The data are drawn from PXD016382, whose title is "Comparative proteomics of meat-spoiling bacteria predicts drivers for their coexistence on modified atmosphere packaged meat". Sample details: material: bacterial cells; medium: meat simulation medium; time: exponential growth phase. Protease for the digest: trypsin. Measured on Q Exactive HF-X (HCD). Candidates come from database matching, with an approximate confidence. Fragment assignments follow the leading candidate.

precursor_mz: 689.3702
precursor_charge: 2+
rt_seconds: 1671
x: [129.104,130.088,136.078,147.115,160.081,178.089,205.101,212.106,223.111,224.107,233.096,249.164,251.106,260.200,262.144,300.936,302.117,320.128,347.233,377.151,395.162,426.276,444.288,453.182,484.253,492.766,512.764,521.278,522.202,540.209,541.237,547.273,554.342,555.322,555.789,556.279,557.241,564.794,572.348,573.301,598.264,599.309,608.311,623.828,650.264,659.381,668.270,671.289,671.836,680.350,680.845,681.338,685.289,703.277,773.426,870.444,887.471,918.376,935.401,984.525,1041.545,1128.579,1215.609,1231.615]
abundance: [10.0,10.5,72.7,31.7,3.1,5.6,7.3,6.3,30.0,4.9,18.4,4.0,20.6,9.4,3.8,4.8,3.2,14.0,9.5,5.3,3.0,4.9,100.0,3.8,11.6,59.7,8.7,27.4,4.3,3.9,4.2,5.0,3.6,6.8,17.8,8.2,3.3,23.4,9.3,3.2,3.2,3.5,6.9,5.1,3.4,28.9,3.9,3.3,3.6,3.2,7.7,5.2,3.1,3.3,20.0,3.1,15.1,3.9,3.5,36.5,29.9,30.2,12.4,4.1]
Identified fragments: Y immonium = 136.078; y1 = 147.115; y1-NH3 = 130.088; p-NH3²⁺ = 680.845; b11 = 1231.615; a2 = 249.164; y2 = 262.144; y11-NH3²⁺ = 599.309; p-H2O²⁺ = 680.350
Putative IDs: {"YLNNRPISSADK": 0.40}
Neutral mass: 1376.726 Da